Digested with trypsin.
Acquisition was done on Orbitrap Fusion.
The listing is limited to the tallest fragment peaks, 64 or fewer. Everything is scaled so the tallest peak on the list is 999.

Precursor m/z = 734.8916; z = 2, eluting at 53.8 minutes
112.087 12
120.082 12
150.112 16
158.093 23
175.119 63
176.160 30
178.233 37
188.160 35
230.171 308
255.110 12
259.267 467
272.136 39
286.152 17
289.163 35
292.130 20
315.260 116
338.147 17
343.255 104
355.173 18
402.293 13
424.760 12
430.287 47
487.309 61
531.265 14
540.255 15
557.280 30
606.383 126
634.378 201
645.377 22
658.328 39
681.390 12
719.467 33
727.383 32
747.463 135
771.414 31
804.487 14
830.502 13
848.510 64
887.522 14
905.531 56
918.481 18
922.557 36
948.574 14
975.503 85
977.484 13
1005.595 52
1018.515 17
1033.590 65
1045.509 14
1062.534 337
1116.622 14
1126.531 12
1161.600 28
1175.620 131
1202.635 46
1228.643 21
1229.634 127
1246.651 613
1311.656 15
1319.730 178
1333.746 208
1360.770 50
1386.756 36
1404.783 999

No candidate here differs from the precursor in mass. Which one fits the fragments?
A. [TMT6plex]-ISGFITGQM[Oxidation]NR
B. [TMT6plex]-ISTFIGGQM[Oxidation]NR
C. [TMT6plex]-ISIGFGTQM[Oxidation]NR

Option: A; peptide: [TMT6plex]-ISGFITGQM[Oxidation]NR. Matched fragment ions of the b and y series: 11 for A, 8 for B and 9 for C.

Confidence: almost certain, 99%
Labelled peaks:
- y10-CH4SO, 1062.53
- whole tag, 230.17
- b4, 634.38
- b5, 747.46
- a4, 606.38
- a1, 315.26
- b1, 343.26
- y9-CH4SO, 975.50
- b8, 1033.59
- b6, 848.51
- y1, 175.12
- b3, 487.31
- b7, 905.53
- a8, 1005.60
- b2, 430.29
- y2-NH3, 272.14
- y6-CH4SO, 658.33
- y2, 289.16
- a5, 719.47
- y7-CH4SO, 771.41
- y5-CH4SO, 557.28
- y1-NH3, 158.09
- y8-CH4SO, 918.48
- b7-H2O, 887.52
- b9-CH4SO, 1116.62
- b6-H2O, 830.50
- a2, 402.29
- imm F, 120.08
- imm R-NH3, 112.09
- y10, 1126.53